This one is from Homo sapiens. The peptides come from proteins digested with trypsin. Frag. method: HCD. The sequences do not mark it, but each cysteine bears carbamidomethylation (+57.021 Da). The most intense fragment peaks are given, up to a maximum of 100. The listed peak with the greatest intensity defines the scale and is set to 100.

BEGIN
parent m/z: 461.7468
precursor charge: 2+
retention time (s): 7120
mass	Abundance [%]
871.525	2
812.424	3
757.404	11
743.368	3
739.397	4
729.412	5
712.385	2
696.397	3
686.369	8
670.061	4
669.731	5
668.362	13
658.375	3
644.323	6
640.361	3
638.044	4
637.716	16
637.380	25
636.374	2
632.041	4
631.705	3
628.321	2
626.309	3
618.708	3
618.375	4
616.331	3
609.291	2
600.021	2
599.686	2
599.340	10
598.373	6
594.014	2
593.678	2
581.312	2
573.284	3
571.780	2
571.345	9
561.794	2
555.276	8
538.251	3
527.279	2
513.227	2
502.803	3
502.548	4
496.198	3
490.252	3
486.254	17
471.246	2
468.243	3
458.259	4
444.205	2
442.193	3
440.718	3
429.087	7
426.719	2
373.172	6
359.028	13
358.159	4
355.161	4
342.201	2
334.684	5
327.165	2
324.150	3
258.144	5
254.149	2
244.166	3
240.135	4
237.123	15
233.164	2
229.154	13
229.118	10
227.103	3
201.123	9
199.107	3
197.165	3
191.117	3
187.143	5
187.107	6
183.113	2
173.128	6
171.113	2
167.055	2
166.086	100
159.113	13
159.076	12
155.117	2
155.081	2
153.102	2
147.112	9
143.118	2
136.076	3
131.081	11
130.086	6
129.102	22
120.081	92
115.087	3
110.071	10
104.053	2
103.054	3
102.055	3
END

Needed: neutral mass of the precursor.
In daltons, 921.479, from (m/z − 1.00728) × 2.

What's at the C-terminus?
Phenylalanine, written F.

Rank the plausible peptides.
KEDLISAF [confident]

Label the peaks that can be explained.
166.086: y(1), 237.123: y(2), 324.150: y(3), 258.144: b(2), 373.172: b(3), 486.254: b(4), 599.340: b(5), 686.369: b(6), 757.404: b(7), 240.135: b(2)-H2O, 355.161: b(3)-H2O, 468.243: b(4)-H2O, 668.362: b(6)-H2O, 334.684: b(6)-H2O^2, 739.397: b(7)-H2O, 458.259: a(4), 571.345: a(5), 658.375: a(6), 729.412: a(7), 131.081: SA-CO internal, 159.076: SA internal, 173.128: IS-CO internal, 183.113: IS-H2O internal, 201.123: IS internal, 229.118: DL internal, 342.201: DLI internal, 358.159: EDL internal, 471.246: EDLI internal, 102.055: E immonium, 120.081: F immonium

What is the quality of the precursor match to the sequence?
The m/z should be 461.7477 in theory, so the error is -1.8 ppm.

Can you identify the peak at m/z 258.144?
m/z 258.144 is assigned as b(2), that is, the first 2 residues (KE), charge 1+.

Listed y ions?
y1, y2 and y3.

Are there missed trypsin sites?
1 left uncut: after K1.